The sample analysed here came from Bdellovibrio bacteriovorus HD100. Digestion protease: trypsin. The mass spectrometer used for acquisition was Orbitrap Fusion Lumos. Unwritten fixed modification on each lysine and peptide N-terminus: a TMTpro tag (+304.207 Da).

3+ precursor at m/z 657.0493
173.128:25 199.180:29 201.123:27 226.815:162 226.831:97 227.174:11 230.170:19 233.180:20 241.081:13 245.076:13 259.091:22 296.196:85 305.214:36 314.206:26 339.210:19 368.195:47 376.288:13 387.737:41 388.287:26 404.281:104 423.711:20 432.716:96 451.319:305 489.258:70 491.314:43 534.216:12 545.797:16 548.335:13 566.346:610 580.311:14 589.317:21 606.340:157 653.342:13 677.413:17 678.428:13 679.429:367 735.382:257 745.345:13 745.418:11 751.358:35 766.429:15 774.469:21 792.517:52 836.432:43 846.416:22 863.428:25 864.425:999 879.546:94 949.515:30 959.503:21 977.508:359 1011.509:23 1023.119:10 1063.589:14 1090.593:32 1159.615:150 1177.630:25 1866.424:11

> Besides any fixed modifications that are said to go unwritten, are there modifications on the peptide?
No.

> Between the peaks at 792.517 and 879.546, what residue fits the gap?
A difference of 87.029 is observed; it matches serine (S), residue mass 87.032.

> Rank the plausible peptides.
VSDEELLSLIDK
Conf.: 0.99
Alternatives: none

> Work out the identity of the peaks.
internal LS-28 173.13, internal LL-28 199.18, internal LS 201.12, internal LL 227.17, internal EE-18 241.08, internal DE 245.08, internal EE 259.09, internal LLS-18 296.20, cleaved tag 305.21, internal LLS 314.21, a1 376.29, b1 404.28, y1 451.32, b2 491.31, y2-18 548.34, y2 566.35, b3 606.34, y3 679.43, b4 735.38, y4 792.52, a5 836.43, b5-18 846.42, b5 864.43, y5 879.55, a6 949.52, b6-18 959.50, b6 977.51, b7 1090.59, b8-18 1159.62, b8 1177.63

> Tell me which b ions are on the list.
b1, b2, b3, b4, b5, b6, b7 and b8.

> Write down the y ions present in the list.
y1, y2, y3, y4 and y5.

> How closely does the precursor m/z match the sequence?
theoretical_mz=657.0498; error=-0.8 ppm.